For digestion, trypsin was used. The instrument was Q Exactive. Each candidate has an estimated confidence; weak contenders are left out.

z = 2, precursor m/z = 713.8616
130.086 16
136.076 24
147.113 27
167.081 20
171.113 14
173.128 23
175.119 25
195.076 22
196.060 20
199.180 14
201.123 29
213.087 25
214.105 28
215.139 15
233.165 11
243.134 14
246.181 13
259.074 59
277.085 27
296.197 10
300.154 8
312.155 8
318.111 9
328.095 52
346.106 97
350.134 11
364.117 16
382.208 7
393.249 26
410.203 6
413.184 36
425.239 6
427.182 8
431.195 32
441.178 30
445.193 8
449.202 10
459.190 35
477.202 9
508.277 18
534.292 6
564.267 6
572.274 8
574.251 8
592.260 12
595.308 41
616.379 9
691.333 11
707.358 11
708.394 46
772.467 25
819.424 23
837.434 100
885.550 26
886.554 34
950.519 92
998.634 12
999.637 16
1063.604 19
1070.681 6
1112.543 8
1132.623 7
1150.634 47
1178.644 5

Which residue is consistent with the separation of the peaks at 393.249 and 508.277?
The residue mass of aspartate (D) is 115.027, which matches the gap of 115.028.

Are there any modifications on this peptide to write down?
Yes, it is modified: oxidation on M2.

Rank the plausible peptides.
EM(ox)SLIELSDFVK
Match probability: 0.99

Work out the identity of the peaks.
837.43 y(7), 346.11 b(3)-H2O, 950.52 y(8), 259.07 b(2)-H2O, 1150.63 y(10), 708.39 y(6), 595.31 y(5), 459.19 b(4)-H2O, 201.12 SL internal, 277.09 b(2), 147.11 y(1), 393.25 y(3), 213.09 b(2)-CH4SO, 173.13 SL-CO internal, 819.42 y(7)-H2O, 1063.60 y(9), 508.28 y(4), 364.12 b(3), 130.09 y(1)-NH3, 215.14 IE-CO internal, 243.13 IE internal, 246.18 y(2), 350.13 SDF internal, 449.20 SDFV internal, 477.20 b(4), 445.19 ELSD internal, 572.27 b(5)-H2O, 1132.62 y(10)-H2O
Probable second peptide in the scan: LGANAILGVSLAVAR (2+, m/z 712.93): 171.11 b(2), 175.12 y(1), 616.38 y(6), 772.47 y(8), 885.55 y(9), 998.63 y(10)